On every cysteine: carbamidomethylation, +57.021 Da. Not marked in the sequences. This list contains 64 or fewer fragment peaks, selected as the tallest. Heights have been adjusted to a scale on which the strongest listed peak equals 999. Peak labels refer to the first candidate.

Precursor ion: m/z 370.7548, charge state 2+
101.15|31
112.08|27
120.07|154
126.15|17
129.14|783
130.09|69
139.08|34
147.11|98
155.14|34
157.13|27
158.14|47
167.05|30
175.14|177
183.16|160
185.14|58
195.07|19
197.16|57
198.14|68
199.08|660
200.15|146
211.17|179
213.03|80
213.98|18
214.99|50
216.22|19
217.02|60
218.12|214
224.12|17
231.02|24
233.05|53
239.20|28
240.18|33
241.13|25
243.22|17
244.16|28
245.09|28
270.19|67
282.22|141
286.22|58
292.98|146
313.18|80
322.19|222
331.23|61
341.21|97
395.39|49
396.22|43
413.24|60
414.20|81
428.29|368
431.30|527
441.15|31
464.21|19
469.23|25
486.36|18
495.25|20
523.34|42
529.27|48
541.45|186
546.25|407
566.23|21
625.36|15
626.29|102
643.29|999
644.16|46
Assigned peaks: [(147.11, "y1"), (218.12, "y2"), (331.23, "y3"), (428.29, "y4"), (541.45, "y5"), (313.18, "b3"), (523.34, "b5"), (129.14, "y1-H2O"), (183.16, "b2-NH3")]
ID: AKLPLAK
Reliability: 95%
Alternative assignments: -
Modifications: none; Molecular formula: C35H65N9O8; Mass error: -0.8 ppm; Matched intensity: 26%; Bond coverage: 5 of 6; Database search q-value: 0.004; Order not shown by the fragments: A1-K2

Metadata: For digestion, trypsin was used. Instrument = Orbitrap Fusion Lumos. Fragment m/z values are accurate only to about 0.5.